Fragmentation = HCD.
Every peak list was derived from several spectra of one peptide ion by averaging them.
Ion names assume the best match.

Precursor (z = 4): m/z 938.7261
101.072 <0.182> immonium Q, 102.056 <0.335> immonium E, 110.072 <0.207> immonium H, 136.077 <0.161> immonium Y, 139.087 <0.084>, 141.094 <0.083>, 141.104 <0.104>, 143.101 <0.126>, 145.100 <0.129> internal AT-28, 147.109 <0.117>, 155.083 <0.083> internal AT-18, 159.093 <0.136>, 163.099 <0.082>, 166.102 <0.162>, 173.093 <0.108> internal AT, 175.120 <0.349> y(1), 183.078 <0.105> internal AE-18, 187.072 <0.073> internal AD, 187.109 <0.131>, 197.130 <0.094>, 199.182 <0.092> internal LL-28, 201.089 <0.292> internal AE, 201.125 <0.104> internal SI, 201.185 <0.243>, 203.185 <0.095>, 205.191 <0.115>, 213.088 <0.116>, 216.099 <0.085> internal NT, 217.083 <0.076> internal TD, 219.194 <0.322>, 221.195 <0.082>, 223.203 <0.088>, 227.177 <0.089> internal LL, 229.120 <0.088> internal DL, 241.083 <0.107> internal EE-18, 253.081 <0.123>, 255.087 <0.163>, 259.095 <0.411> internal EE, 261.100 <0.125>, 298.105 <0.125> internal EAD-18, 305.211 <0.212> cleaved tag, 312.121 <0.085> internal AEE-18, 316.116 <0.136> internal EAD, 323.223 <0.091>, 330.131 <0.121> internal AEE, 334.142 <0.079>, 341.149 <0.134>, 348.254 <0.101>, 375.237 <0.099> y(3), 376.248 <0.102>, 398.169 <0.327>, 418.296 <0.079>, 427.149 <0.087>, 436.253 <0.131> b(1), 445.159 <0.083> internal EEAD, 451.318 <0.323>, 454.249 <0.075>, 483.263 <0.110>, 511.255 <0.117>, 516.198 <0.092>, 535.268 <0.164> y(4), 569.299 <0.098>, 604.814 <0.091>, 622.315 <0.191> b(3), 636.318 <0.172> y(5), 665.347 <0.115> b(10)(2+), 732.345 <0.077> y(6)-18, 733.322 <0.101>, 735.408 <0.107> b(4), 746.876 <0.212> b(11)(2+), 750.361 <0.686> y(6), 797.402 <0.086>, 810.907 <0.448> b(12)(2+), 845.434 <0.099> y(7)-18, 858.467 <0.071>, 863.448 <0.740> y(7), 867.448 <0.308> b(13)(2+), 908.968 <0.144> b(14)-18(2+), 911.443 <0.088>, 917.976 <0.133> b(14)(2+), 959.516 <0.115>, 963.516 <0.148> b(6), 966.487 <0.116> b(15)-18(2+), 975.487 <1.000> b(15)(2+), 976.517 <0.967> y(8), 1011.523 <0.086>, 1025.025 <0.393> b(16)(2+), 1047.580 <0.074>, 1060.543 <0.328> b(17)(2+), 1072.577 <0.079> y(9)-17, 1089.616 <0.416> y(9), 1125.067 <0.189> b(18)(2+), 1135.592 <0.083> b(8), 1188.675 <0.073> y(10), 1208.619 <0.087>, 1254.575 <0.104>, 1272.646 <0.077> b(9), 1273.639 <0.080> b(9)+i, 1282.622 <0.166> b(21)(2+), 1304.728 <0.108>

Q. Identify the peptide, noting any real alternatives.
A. [+304.2054]-MADLLDATHGYQLTDVAEEADVLLLNTC[+57.0215]SIR
Match probability: 99%

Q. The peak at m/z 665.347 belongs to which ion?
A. Ion b(10)(2+) is the peak at m/z 665.347: the first 10 residues (MADLLDATHG), charge 2+.

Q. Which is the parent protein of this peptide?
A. tRNA-2-methylthio-N(6)-dimethylallyladenosine synthase (miaB, P0AEI1), residues 22 to 52.